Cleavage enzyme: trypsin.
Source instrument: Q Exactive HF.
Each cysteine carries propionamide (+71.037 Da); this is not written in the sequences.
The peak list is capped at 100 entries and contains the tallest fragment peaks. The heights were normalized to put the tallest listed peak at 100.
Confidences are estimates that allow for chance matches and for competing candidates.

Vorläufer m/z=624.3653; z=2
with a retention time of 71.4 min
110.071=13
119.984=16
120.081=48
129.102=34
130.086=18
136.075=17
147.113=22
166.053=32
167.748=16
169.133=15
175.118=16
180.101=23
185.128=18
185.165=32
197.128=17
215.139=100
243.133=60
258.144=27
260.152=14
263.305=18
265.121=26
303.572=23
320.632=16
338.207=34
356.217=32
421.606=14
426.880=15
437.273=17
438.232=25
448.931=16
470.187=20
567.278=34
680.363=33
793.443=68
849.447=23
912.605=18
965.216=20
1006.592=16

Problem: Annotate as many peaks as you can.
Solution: 147.113: y1, 438.232: y3, 567.278: y4, 680.363: y5, 793.443: y6, 243.133: b2, 356.217: b3, 129.102: y1-H2O, 130.086: y1-NH3, 258.144: y2-NH3, 338.207: b3-H2O, 437.273: b4-H2O, 215.139: a2, 136.075: Imm-Y

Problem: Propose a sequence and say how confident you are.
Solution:
#1 EILVLLEYQK [very high]

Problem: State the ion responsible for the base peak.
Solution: The signal at m/z 215.139 corresponds to a2, namely the first 2 residues (EI), charge 1+, minus CO.

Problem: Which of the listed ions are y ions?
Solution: y1, y3, y4, y5 and y6.

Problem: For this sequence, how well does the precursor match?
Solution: Error -1.0 ppm vs. calculated m/z 624.3659.

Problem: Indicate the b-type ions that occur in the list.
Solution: b2 and b3.